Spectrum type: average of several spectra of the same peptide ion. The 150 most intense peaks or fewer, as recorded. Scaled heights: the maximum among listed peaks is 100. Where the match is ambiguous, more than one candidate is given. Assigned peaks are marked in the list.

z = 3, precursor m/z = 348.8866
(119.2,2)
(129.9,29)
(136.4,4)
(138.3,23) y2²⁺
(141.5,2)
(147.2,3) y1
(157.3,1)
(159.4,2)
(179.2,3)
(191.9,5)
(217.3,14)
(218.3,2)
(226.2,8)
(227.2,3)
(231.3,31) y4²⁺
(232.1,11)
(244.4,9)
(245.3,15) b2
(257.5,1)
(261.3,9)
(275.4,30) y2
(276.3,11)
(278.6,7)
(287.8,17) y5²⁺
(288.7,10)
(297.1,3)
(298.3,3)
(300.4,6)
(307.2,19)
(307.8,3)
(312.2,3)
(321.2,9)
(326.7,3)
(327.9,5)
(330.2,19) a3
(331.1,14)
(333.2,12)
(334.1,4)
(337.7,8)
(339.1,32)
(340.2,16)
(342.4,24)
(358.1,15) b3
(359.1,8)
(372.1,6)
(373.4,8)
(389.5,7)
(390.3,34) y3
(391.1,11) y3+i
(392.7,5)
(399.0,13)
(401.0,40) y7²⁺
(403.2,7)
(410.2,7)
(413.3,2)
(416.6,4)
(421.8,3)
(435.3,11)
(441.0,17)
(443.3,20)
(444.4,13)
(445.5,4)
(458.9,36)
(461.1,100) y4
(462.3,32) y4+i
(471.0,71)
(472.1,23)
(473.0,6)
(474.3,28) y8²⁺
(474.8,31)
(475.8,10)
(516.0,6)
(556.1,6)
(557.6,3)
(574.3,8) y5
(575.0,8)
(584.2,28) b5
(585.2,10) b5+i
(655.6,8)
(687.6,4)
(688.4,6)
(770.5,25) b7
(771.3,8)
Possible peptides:
- PFILLADKK: very high
Modified residues: none | Formula: C51H85N11O12 | Calculated monoisotopic mass: 1043.6379 Da | Cleavages seen: 8 of 8 | Organism: Escherichia coli | Order not shown by the fragments: none

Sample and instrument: Species sampled: Escherichia coli. The fragments were produced by CID. Fragments were measured at unit resolution, so match them within 0.5 m/z.